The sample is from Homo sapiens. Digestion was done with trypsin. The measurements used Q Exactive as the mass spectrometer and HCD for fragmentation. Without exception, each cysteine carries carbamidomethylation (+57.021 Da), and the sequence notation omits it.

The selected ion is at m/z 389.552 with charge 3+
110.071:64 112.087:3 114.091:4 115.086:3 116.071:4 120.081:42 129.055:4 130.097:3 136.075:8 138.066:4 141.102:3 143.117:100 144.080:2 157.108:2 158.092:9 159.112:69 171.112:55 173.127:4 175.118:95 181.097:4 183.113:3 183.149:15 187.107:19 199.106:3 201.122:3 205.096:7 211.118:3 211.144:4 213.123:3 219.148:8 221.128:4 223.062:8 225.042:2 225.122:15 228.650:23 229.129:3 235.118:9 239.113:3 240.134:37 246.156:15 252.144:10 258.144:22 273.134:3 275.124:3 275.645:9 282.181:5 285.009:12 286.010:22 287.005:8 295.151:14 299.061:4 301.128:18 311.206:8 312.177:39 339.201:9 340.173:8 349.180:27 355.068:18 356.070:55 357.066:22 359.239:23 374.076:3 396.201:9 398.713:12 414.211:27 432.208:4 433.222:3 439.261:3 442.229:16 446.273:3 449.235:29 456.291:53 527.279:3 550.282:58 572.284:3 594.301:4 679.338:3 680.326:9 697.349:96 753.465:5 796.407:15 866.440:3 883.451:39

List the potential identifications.
1. LGLSVFTHHR: 0.99

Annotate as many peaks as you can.
a2+ at 143.117, y5+ at 697.349, y1+ at 175.118, SV-CO internal at 159.112, imm H at 110.071, y4+ at 550.282, b2+ at 171.112, imm F at 120.081, y7+ at 883.451, y2+ at 312.177, GLS-H2O internal at 240.134, y3+ at 449.235, y5++ at 349.180, GLS internal at 258.144, SV internal at 187.107, y7++ at 442.229, y3++ at 225.122, y2-NH3+ at 295.151, y6++ at 398.713, y4++ at 275.645, y5-NH3+ at 680.326, y1-NH3+ at 158.092, y5-H2O++ at 340.173, LS-CO internal at 173.127, y3-NH3+ at 432.208, y9++ at 527.279, y5-H2O+ at 679.338, LS internal at 201.122, y7-H2O++ at 433.222, imm R-NH3 at 112.087, HH internal at 275.124, TH-CO internal at 211.118, TH internal at 239.113, LS-H2O internal at 183.113, y1-H2O+ at 157.108

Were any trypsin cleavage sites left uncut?
Missed cleavages: none.

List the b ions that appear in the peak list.
b2.